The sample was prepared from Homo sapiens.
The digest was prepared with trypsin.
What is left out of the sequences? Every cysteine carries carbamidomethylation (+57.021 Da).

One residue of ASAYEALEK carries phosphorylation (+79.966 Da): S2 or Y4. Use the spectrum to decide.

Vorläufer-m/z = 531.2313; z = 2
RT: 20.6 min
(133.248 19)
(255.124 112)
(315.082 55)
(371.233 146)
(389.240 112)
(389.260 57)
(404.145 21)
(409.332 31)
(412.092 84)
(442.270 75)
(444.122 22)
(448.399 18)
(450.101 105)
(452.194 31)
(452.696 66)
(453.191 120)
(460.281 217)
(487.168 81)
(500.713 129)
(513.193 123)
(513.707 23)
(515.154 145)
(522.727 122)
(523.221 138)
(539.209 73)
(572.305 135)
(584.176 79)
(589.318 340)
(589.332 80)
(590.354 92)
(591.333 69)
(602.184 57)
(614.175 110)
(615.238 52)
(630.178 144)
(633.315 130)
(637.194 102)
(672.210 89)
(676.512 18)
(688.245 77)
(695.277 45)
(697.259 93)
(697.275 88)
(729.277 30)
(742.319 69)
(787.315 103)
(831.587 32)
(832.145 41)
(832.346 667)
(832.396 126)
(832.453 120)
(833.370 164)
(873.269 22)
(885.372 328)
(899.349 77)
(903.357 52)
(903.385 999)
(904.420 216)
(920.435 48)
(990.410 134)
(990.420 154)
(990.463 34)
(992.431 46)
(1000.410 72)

Evidence: y7++ at 452.194, y6 at 832.346 and y7 at 903.385. Fits Y4. Does not fit S2. The position is Y4, as in ASAY[Phospho]EALEK.

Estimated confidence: 0.99
Fragment ions: 371.233: y3-H2O; 389.240: y3; 442.270: y4-H2O; 452.194: y7++; 460.281: y4; 515.154: internal-AY[Phospho]EA; 584.176: b5-H2O; 589.318: y5; 602.184: b5; 832.346: y6; 885.372: y7-H2O; 903.385: y7; 990.420: y8